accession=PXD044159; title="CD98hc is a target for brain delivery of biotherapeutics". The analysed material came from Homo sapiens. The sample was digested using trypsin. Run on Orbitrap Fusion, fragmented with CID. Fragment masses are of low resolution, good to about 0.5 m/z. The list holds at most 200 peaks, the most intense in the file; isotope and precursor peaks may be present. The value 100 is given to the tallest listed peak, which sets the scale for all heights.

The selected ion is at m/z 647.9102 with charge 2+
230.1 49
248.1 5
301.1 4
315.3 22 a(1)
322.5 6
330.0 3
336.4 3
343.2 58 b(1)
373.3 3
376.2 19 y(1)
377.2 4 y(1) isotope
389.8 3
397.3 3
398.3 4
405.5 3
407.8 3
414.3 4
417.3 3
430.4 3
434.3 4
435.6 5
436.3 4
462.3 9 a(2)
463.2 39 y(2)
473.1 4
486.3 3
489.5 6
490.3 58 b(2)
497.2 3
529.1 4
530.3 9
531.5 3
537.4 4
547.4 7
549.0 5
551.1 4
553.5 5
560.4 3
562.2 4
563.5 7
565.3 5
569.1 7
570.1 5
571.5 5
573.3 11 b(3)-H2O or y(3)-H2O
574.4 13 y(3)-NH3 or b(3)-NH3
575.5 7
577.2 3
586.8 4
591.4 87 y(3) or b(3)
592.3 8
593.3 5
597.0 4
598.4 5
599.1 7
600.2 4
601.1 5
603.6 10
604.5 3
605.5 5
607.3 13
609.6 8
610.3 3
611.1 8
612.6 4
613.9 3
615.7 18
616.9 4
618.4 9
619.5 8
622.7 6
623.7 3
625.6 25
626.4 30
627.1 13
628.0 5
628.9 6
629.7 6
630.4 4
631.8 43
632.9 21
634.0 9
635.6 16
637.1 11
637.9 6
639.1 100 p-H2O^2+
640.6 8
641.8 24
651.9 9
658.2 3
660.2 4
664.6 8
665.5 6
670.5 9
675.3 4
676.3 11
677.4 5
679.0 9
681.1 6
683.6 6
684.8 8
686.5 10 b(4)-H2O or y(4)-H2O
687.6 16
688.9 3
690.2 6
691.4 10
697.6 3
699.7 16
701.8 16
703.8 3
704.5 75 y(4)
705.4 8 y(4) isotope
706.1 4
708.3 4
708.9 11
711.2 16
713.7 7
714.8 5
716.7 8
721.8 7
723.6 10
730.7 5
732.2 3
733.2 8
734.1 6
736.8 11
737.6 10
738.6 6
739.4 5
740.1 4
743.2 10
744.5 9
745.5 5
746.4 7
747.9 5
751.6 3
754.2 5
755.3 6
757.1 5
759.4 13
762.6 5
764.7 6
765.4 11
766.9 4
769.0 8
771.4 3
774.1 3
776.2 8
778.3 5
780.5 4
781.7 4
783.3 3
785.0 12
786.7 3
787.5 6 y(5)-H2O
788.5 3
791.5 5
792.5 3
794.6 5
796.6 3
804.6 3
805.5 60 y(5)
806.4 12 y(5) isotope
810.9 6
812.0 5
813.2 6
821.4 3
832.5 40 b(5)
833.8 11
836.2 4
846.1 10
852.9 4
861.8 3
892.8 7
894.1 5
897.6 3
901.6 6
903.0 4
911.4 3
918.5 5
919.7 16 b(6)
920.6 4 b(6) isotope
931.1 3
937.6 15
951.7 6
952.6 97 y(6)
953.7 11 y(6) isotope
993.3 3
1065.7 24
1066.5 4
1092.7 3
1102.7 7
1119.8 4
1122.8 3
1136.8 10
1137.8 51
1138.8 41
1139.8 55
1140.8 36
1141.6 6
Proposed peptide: [TMT6plex]-LFTIQSK[TMT6plex]
Confidence in the match: confident, 98%
PTMs: a TMT 6/10/11-plex tag on the N-terminus and a TMT 6/10/11-plex tag on K7 | Formula: C55[13C]8H105N11[15N]2O15 | Theoretical neutral mass: 1293.8062 Da | Mass error: -0.3 ppm | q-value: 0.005 | Precursor neutral mass: 1293.806 Da | Specificity: one end was not made by the enzyme | Stretches of unproven order: I4-Q5